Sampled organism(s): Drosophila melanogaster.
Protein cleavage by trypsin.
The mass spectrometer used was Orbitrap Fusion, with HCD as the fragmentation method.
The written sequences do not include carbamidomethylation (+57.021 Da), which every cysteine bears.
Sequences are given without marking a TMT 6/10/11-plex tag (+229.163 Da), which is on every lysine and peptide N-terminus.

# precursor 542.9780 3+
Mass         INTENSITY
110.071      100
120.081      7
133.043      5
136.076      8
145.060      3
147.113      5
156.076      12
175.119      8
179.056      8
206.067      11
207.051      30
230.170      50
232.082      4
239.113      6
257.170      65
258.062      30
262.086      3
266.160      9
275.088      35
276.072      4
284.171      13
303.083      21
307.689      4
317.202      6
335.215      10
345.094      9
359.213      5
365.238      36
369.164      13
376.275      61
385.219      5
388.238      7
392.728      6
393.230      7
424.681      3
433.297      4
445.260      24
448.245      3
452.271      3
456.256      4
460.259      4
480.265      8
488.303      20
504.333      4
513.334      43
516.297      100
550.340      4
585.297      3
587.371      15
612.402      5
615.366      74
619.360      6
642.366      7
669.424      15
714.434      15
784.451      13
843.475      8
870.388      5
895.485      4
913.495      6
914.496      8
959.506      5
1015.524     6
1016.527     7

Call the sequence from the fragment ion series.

The neutral mass is 1625.912 Da for the 3+ precursor at m/z 542.9780.

Start at 19.018 (water plus a proton) and follow the y series from the C-terminus:
y1 376.275: +357.257 = K(+229.16)
y2 513.334: +137.059 = H
y3 612.402: +99.068 = V
y4 669.424: +57.022 = G
y5 784.451: +115.027 = maybe D
y6 913.495: +129.044 = E
Gap between the last y ion and the whole peptide (MH+): 713.42 = a gap of unknown composition

Reading the b ions from the N-terminus, with a proton (1.007) as the start:
b1 317.202: +316.195 = S with the terminal +229.16
b2 388.238: +71.036 = A
b3 445.260: +57.022 = G
b4 516.297: +71.037 = A
b5 615.366: +99.069 = V
b6 714.434: +99.068 = V
b7 843.475: +129.041 = E
b9 1015.524: +172.049 = a gap that may be D + G (this step gives no order)
From the last b ion up to MH+ less water: 593.38 = a gap of unknown composition

Sequence with mass gaps: SAGAVVE(115.027 Da)GVHK.

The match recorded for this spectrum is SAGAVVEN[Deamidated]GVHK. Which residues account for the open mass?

115.027 = N[Deamidated] (calculated 115.027)
Whole peptide: calculated 1625.914 Da, measured 1625.912.

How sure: 0.99
Marked peaks: 110.071 is H immonium, 230.170 is whole tag, 257.170 is y2²⁺, 317.202 is b1, 335.215 is y4²⁺, 376.275 is y1, 388.238 is b2, 392.728 is y5²⁺, 445.260 is b3, 448.245 is y6-H2O²⁺, 488.303 is a4, 513.334 is y2, 516.297 is b4, 587.371 is a5, 612.402 is y3, 615.366 is b5, 669.424 is y4, 714.434 is b6, 784.451 is y5, 843.475 is b7, 895.485 is y6-H2O, 913.495 is y6, 1015.524 is b9